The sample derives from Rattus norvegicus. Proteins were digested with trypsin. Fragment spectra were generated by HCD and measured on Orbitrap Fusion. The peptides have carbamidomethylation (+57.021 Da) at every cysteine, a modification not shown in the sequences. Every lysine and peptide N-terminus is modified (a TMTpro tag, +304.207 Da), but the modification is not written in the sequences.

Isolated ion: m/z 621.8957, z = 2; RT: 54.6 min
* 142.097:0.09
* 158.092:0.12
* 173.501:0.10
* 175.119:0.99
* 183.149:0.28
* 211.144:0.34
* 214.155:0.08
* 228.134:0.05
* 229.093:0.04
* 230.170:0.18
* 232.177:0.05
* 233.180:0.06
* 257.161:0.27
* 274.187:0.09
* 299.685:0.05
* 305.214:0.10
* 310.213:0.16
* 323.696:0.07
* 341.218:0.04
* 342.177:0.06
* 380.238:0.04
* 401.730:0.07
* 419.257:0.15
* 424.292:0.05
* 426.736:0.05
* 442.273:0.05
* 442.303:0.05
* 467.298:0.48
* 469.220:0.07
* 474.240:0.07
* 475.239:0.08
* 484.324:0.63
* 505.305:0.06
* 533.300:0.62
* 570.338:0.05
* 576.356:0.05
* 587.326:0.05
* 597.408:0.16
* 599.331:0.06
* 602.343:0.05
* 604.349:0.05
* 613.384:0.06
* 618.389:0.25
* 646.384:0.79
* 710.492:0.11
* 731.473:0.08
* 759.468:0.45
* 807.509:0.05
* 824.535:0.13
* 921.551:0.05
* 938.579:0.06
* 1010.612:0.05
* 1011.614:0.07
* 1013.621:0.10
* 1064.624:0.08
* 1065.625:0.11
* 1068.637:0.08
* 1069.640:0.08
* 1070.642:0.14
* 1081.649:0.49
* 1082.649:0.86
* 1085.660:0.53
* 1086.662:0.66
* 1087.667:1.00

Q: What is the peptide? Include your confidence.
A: NNLIPIVR
Confidence: very high

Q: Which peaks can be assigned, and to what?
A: 175.119: y1, 274.187: y2, 484.324: y4, 597.408: y5, 710.492: y6, 824.535: y7, 419.257: b1, 533.300: b2, 646.384: b3, 759.468: b4, 158.092: y1-17, 257.161: y2-17, 467.298: y4-17, 807.509: y7-17, 505.305: a2, 618.389: a3, 731.473: a4, 613.384: prec-17^2, 183.149: IP-28 internal, 211.144: IP internal, 228.134: NL internal, 310.213: PIV internal, 341.218: NLI internal, 305.214: intact tag

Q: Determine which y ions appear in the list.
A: y1, y2, y4, y5, y6 and y7.